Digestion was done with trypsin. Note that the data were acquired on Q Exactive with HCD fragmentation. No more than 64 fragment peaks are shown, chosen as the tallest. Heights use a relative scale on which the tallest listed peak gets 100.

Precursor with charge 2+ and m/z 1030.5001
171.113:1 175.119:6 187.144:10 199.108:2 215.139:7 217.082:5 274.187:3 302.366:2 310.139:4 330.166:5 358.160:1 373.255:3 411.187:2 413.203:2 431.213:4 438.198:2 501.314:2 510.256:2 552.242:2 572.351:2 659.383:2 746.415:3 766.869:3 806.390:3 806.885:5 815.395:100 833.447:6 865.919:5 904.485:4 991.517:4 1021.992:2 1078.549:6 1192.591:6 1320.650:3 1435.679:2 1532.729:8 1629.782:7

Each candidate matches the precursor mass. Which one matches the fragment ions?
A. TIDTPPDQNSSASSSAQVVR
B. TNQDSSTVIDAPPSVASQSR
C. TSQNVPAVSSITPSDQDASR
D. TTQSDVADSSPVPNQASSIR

It's A: TIDTPPDQNSSASSSAQVVR. The b and y ions that match come to 22 for A, 1 for B, 3 for C and 1 for D.

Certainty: 0.99
Marked peaks: 171.113 internal TP-CO; 175.119 y1; 187.144 a2; 199.108 internal TP; 215.139 b2; 217.082 internal DT; 274.187 y2; 310.139 internal PPD; 330.166 b3; 373.255 y3; 411.187 internal DTPP; 413.203 b4-H2O; 431.213 b4; 438.198 internal PPDQ; 501.314 y4; 510.256 b5-H2O; 552.242 internal PPDQN; 572.351 y5; 659.383 y6; 746.415 y7; 766.869 y15^2+; 806.390 y16-H2O^2+; 806.885 y16-NH3^2+; 815.395 y16^2+; 833.447 y8; 865.919 y17^2+; 904.485 y9; 991.517 y10; 1021.992 parent-NH3^2+; 1078.549 y11; 1192.591 y12; 1320.650 y13; 1435.679 y14; 1532.729 y15; 1629.782 y16